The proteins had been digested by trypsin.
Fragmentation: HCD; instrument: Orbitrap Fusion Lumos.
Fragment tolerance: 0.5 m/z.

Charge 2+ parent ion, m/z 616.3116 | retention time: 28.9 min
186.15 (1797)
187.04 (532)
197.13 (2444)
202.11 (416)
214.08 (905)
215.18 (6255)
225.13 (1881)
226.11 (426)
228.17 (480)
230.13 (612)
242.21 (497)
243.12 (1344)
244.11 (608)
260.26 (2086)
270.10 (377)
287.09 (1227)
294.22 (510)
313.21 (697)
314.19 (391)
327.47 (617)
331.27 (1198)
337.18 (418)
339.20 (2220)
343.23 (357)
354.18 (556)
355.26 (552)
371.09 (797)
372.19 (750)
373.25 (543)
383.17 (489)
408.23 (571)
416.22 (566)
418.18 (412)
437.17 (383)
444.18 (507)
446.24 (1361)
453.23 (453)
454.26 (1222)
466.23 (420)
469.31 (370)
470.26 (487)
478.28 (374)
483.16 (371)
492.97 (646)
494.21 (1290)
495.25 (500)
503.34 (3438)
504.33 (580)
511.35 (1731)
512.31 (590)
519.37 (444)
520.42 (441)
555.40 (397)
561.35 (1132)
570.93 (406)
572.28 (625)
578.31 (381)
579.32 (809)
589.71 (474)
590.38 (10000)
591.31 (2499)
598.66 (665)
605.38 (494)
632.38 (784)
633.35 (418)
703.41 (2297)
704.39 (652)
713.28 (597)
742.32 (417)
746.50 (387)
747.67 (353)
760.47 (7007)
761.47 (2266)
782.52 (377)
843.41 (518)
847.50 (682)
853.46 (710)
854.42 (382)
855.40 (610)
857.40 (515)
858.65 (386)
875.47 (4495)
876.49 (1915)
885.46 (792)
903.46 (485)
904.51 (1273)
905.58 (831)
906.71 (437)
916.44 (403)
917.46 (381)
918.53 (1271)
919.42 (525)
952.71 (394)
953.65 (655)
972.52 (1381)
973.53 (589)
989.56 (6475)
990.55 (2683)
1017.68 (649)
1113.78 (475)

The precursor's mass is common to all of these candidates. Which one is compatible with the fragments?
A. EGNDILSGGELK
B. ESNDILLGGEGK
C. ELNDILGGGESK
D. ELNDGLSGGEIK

Selected: D, ELNDGLSGGEIK. b and y ions matched to peaks: 10 for A, 3 for B, 5 for C and 12 for D.

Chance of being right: 0.99
Marked peaks: 215.18 (a2) | 225.13 (b2-H2O) | 242.21 (y2-H2O) | 243.12 (b2) | 260.26 (y2) | 339.20 (b3-H2O) | 444.18 (a4) | 446.24 (y4) | 454.26 (b4-H2O) | 503.34 (y5) | 504.33 (y5 iso1) | 511.35 (b5-H2O) | 590.38 (y6) | 591.31 (y6 iso1) | 703.41 (y7) | 704.39 (y7 iso1) | 760.47 (y8) | 761.47 (y8 iso1) | 843.41 (b9) | 875.47 (y9) | 876.49 (y9 iso1) | 972.52 (b10) | 973.53 (b10 iso1) | 989.56 (y10) | 990.55 (y10 iso1)